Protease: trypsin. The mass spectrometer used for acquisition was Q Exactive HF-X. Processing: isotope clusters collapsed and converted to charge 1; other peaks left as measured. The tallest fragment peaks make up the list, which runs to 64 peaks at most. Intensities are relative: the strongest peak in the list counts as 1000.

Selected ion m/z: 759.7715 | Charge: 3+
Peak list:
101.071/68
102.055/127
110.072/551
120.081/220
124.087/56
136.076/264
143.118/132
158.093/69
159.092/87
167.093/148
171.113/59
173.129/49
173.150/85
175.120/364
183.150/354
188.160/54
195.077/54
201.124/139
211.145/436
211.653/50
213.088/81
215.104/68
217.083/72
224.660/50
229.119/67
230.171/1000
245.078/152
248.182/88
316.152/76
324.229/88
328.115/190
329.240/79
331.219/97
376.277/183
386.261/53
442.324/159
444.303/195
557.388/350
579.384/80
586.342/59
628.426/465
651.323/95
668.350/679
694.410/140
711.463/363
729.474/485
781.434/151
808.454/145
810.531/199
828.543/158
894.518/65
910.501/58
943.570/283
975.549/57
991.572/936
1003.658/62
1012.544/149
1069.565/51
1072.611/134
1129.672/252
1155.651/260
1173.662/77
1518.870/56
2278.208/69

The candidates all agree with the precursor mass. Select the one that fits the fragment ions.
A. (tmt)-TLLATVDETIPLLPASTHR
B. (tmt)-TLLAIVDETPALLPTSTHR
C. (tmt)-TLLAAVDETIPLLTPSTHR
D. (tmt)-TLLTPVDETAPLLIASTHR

A - (tmt)-TLLATVDETIPLLPASTHR.

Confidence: very high, 99%
Annotation: 102.055 imm(E), 110.072 imm(H), 158.093 y1-NH3, 173.129 internal TV-CO, 175.120 y1, 183.150 internal IP-CO, 201.124 internal TV, 211.145 internal IP, 215.104 internal VD, 217.083 internal DE-CO, 230.171 cleaved tag, 245.078 internal DE, 316.152 internal TVD, 324.229 internal IPL, 331.219 b1, 444.303 b2, 557.388 b3, 628.426 b4, 651.323 y6-NH3, 668.350 y6, 711.463 b5-H2O, 729.474 b5, 781.434 y7, 810.531 b6-H2O, 828.543 b6, 894.518 y8, 943.570 b7, 991.572 y9, 1072.611 b8, 1155.651 b9-H2O, 1173.662 b9